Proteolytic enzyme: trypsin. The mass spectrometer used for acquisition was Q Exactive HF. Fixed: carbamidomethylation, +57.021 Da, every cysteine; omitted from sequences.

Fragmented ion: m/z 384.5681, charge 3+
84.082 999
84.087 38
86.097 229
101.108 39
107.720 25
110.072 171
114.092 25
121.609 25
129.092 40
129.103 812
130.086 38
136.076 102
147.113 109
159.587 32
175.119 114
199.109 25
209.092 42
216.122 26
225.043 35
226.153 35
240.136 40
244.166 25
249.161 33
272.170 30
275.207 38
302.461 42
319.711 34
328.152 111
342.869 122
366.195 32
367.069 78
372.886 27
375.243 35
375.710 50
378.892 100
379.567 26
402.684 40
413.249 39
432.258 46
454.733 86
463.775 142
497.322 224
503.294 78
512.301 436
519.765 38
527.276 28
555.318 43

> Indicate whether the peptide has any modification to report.
The answer is no.

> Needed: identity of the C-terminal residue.
Arginine [R].

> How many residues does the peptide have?
10 residues long.

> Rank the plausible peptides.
{"KPTAEKPKPR": 0.99}

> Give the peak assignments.
- 84.082: immonium K-NH3
- 101.108: a1
- 175.119: y1
- 226.153: b2
- 249.161: y4++
- 272.170: y2
- 378.892: prec-NH3+++
- 413.249: y7++
- 432.258: b8-NH3++
- 463.775: y8++
- 497.322: y4
- 503.294: y9-H2O++
- 512.301: y9++
- 527.276: b5

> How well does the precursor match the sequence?
Calculation gives m/z 384.5680, hence an error of +0.2 ppm.

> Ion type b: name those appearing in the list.
b2 and b5.

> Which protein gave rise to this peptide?
Nose resistant-to-fluoxetine protein N-terminal domain-containing protein (A0A7M7M7K3), residues 517 to 526.

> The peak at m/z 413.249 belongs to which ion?
m/z 413.249 is identified as y7++, representing the last 7 residues (AEKPKPR), charge 2+.